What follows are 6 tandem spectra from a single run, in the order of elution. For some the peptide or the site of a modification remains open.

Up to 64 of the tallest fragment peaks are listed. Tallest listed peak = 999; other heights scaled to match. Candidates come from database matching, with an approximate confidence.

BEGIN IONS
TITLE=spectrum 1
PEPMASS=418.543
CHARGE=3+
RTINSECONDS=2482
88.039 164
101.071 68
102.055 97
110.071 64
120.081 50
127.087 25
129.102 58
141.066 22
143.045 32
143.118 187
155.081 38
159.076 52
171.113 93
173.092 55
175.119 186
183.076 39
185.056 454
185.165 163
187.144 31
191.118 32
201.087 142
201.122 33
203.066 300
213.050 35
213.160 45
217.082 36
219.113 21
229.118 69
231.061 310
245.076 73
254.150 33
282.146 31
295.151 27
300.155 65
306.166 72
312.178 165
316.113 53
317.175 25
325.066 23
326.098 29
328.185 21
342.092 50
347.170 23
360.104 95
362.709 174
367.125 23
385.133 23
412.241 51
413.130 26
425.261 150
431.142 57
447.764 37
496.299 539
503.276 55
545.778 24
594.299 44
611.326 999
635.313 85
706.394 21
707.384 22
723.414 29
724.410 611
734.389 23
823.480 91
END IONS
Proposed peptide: DDEAVIDALHR - 99%
Modifications: none
Chemical formula: C52H84N16O20
Intensity explained: 82%
Specificity: one end was not made by the enzyme
Fragment matches: 88.039 is a(1)+, 102.055 is imm. E, 110.071 is imm. H, 143.118 is internal-AV-CO, 171.113 is internal-AV, 173.092 is internal-EA-CO, 175.119 is y(1)+, 183.076 is internal-EA-H2O, 185.165 is internal-VI-CO, 201.087 is internal-EA, 201.122 is internal-ID-CO, 203.066 is a(2)+, 213.050 is b(2)-H2O+, 213.160 is internal-VI, 217.082 is internal-DE-CO, 229.118 is internal-ID, 231.061 is b(2)+, 245.076 is internal-DE, 282.146 is internal-EAV-H2O, 295.151 is y(2)-NH3+, 300.155 is internal-EAV, 306.166 is y(5)++, 312.178 is y(2)+, 316.113 is internal-DEA, 328.185 is internal-VID, 342.092 is b(3)-H2O+, 360.104 is b(3)+, 362.709 is y(6)++, 412.241 is y(7)++, 413.130 is b(4)-H2O+, 425.261 is y(3)+, 431.142 is b(4)+, 447.764 is y(8)++, 496.299 is y(4)+, 503.276 is y(9)-H2O++, 594.299 is y(5)-NH3+, 611.326 is y(5)+, 706.394 is y(6)-H2O+, 707.384 is y(6)-NH3+, 724.410 is y(6)+, 823.480 is y(7)+

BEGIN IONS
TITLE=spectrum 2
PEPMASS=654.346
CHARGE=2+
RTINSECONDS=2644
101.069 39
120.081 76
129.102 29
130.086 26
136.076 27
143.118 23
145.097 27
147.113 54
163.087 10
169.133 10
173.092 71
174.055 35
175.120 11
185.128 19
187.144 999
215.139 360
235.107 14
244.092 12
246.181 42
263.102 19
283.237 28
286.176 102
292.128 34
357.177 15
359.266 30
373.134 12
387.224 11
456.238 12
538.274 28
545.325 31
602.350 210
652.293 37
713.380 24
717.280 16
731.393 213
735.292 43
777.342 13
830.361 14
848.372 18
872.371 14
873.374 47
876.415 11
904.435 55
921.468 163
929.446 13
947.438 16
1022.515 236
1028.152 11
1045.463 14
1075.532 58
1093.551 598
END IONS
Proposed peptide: TIATW(+3.99)EGGEIVK - 90%
Modifications: oxidation to kynurenine on W5
Chemical formula: C58H94N14O20
Intensity explained: 86%
Fragment matches: 129.102 is y(1)-H2O+, 130.086 is y(1)-NH3+, 145.097 is internal-AT-CO, 147.113 is y(1)+, 173.092 is internal-AT, 185.128 is internal-IA, 187.144 is a(2)+, 215.139 is b(2)+, 244.092 is internal-EGG, 246.181 is y(2)+, 286.176 is b(3)+, 292.128 is internal-TW(+3.99), 357.177 is internal-GGEI, 359.266 is y(3)+, 373.134 is internal-EGGE, 387.224 is b(4)+, 538.274 is y(10)-H2O++, 545.325 is y(5)+, 602.350 is y(6)+, 713.380 is y(7)-H2O+, 731.393 is y(7)+, 904.435 is y(8)-NH3+, 921.468 is y(8)+, 1022.515 is y(9)+, 1075.532 is y(10)-H2O+, 1093.551 is y(10)+

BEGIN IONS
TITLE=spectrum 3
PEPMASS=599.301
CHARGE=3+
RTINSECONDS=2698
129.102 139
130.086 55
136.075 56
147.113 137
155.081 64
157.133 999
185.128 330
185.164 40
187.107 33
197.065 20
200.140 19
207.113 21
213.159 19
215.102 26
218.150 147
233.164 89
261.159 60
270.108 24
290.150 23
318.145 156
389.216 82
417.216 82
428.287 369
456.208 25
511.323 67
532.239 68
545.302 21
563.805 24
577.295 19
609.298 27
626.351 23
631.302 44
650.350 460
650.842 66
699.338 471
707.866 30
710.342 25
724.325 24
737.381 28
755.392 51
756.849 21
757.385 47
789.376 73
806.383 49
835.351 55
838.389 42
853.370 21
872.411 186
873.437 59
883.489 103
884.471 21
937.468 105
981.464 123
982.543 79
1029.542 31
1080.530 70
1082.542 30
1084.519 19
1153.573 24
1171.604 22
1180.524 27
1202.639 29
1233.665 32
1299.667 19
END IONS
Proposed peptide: AIVDPGYVKEDT(+79.97)PLAK - 99%
Modifications: phosphorylation on T12
Chemical formula: C78H127N18O28P
Intensity explained: 74%
Fragment matches: 129.102 is y(1)-H2O+, 130.086 is y(1)-NH3+, 136.075 is imm. Y, 147.113 is y(1)+, 155.081 is internal-PG, 157.133 is a(2)+, 185.128 is b(2)+, 185.164 is internal-IV-CO, 187.107 is internal-VD-CO, 200.140 is y(2)-H2O+, 213.159 is internal-IV, 215.102 is internal-VD, 218.150 is y(2)+, 270.108 is internal-DPG, 318.145 is internal-PGY, 428.287 is y(4)+, 511.323 is y(5)-H3PO4+, 609.298 is y(5)+, 626.351 is y(6)-H3PO4+, 650.350 is y(12)-H3PO4++, 699.338 is y(12)++, 707.866 is y(13)-H3PO4++, 724.325 is y(6)+, 755.392 is y(7)-H3PO4+, 756.849 is y(13)++, 806.383 is y(14)++, 835.351 is y(7)-H2O+, 853.370 is y(7)+, 883.489 is y(8)-H3PO4+, 981.464 is y(8)+, 1080.530 is y(9)+, 1202.639 is y(11)-H3PO4+

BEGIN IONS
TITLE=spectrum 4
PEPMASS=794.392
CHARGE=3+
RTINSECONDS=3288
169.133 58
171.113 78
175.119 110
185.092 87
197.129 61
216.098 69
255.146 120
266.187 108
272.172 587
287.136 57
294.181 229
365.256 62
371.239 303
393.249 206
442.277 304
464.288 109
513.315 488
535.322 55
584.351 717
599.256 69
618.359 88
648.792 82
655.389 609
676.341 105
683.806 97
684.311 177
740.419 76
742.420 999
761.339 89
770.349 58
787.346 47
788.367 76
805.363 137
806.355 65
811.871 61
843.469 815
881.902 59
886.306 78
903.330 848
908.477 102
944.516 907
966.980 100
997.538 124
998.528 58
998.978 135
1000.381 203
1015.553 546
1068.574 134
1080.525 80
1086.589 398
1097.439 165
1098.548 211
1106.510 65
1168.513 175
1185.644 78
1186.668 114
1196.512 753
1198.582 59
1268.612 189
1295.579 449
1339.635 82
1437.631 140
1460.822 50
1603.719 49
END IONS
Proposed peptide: NTS(+79.97)ASHGPAPPVVAATTSAAAAVPR - 50%; NTSAS(+79.97)HGPAPPVVAATTSAAAAVPR - 40%; NT(+79.97)SASHGPAPPVVAATTSAAAAVPR - 5%
Localization is not certain.
Fragment matches, taking the likeliest candidate: 169.133 is internal-PV-CO, 171.113 is internal-VA, 175.119 is y(1)+, 197.129 is internal-PV, 216.098 is b(2)+, 255.146 is y(2)-NH3+, 272.172 is y(2)+, 294.181 is internal-PPV, 371.239 is y(3)+, 393.249 is internal-PPVV, 442.277 is y(4)+, 464.288 is internal-PPVVA, 513.315 is y(5)+, 535.322 is internal-PPVVAA, 584.351 is y(6)+, 655.389 is y(7)+, 683.806 is b(14)++, 742.420 is y(8)+, 761.339 is b(16)-NH3++, 805.363 is b(9)-H3PO4+, 811.871 is b(17)-NH3++, 843.469 is y(9)+, 886.306 is b(9)-NH3+, 903.330 is b(9)+, 944.516 is y(10)+, 997.538 is y(11)-H2O+, 998.528 is y(11)-NH3+, 1000.381 is b(10)+, 1015.553 is y(11)+, 1068.574 is y(12)-H2O+, 1086.589 is y(12)+, 1097.439 is b(11)+, 1168.513 is a(12)+, 1196.512 is b(12)+, 1295.579 is b(13)+, 1460.822 is y(16)-H2O+

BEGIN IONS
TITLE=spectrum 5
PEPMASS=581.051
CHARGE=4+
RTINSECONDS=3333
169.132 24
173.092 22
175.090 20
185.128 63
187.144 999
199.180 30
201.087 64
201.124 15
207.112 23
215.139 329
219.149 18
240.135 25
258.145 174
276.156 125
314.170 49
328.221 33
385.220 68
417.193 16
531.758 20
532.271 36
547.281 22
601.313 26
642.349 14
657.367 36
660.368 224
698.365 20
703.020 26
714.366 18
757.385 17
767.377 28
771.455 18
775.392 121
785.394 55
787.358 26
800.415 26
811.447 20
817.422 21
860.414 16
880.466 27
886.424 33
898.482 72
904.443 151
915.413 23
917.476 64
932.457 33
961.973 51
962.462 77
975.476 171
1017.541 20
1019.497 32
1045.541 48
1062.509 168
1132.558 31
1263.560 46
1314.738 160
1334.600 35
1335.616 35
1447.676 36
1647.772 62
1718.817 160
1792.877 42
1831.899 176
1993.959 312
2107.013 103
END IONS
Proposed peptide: TLLAMERPISFSAEDIRDEK - 99%
Modifications: none
Chemical formula: C100H165N27O34S
Intensity explained: 66%
Specificity: one end was not made by the enzyme
Fragment matches: 173.092 is internal-AE-CO, 185.128 is internal-LA, 187.144 is a(2)+, 201.087 is internal-AE, 201.124 is internal-IS, 215.139 is b(2)+, 258.145 is y(2)-H2O+, 276.156 is y(2)+, 328.221 is b(3)+, 385.220 is internal-DIR, 417.193 is internal-MER, 531.758 is y(9)++, 547.281 is y(4)+, 642.349 is y(5)-H2O+, 660.368 is y(5)+, 703.020 is y(18)+++, 757.385 is y(6)-H2O+, 775.392 is y(6)+, 886.424 is y(7)-H2O+, 904.443 is y(7)+, 961.973 is y(16)++, 975.476 is y(8)+, 1062.509 is y(9)+, 1993.959 is y(17)+, 2107.013 is y(18)+

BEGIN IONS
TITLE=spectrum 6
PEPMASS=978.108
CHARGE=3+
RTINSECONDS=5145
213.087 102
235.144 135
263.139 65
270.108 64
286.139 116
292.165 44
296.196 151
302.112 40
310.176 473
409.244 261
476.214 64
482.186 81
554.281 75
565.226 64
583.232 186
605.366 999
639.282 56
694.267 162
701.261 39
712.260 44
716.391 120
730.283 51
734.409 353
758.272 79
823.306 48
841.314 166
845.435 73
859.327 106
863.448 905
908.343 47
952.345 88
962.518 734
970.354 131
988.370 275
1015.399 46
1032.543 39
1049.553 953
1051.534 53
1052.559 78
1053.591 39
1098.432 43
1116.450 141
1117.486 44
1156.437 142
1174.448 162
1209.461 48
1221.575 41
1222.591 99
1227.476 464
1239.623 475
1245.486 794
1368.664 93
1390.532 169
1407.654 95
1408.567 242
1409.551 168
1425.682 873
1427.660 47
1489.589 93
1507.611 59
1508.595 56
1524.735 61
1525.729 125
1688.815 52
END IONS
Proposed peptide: ETGPDTEEEWAYVGEW(+3.99)SVEEPVVYK - 90%
Modifications: oxidation to kynurenine on W16
Chemical formula: C132H186N28O48
Intensity explained: 86%
Fragment matches: 213.087 is b(2)-H2O+, 235.144 is internal-YV-CO, 263.139 is internal-YV, 270.108 is b(3)-H2O+, 286.139 is internal-VGE, 292.165 is y(2)-H2O+, 296.196 is internal-PVV, 310.176 is y(2)+, 409.244 is y(3)+, 476.214 is internal-VGEW(+3.99), 482.186 is b(5)-H2O+, 583.232 is b(6)-H2O+, 605.366 is y(5)+, 701.261 is internal-PDTEEE, 716.391 is y(6)-H2O+, 730.283 is b(7)+, 734.409 is y(6)+, 841.314 is b(8)-H2O+, 845.435 is y(7)-H2O+, 859.327 is b(8)+, 863.448 is y(7)+, 962.518 is y(8)+, 970.354 is b(9)-H2O+, 988.370 is b(9)+, 1049.553 is y(9)+, 1156.437 is b(10)-H2O+, 1174.448 is b(10)+, 1222.591 is y(10)-NH3+, 1227.476 is b(11)-H2O+, 1239.623 is y(10)+, 1245.486 is b(11)+, 1368.664 is y(11)+, 1390.532 is b(12)-H2O+, 1407.654 is y(12)-H2O+, 1408.567 is b(12)+, 1425.682 is y(12)+, 1489.589 is b(13)-H2O+, 1507.611 is b(13)+, 1524.735 is y(13)+

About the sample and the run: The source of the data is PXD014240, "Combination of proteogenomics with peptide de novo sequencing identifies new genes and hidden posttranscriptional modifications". The analysed material came from Sordaria macrospora. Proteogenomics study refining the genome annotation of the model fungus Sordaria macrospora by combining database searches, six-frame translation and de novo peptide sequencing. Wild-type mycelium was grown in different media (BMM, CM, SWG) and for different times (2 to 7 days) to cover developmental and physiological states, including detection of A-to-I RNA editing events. The sample: strain: R19027 (wild type); genotype: wild type; genome: PRJNA391581; material: mycelium; time: 7 days; medium: BMM liquid medium; method: trypsin digestion, pH 8. The peptides come from proteins digested with trypsin.